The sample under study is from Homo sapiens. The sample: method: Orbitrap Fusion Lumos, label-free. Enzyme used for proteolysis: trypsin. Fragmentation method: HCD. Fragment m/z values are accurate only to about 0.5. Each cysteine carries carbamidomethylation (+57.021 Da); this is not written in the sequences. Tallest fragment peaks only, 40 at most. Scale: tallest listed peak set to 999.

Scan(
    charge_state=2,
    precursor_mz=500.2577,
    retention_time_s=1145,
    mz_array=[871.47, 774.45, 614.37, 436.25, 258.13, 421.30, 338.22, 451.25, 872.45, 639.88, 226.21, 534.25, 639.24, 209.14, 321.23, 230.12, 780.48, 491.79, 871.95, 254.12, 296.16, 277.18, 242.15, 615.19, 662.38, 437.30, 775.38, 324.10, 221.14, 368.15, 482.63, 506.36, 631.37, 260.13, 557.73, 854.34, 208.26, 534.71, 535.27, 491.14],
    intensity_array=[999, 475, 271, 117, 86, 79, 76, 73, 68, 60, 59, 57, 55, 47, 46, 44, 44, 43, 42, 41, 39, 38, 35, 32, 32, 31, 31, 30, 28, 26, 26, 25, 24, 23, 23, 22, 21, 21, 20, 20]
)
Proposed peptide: KPCYIYR, probability 99%
Mods: only the fixed ones
Formula: C46H70N12O11S
Precursor mass error: +0.1 ppm
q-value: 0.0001
Species: Homo sapiens
Residues the ladder does not order: Y6-R7
Identified fragments: b2-H2O (208.26); b2-NH3 (209.14); b2 (226.21); y2-NH3 (321.23); y2 (338.22); b3-H2O (368.15); y6²⁺ (436.25); y3 (451.25); y4 (614.37); y4 isotope (615.19); b5 (662.38); y5 (774.45); y5 isotope (775.38); y6-NH3 (854.34); y6 (871.47)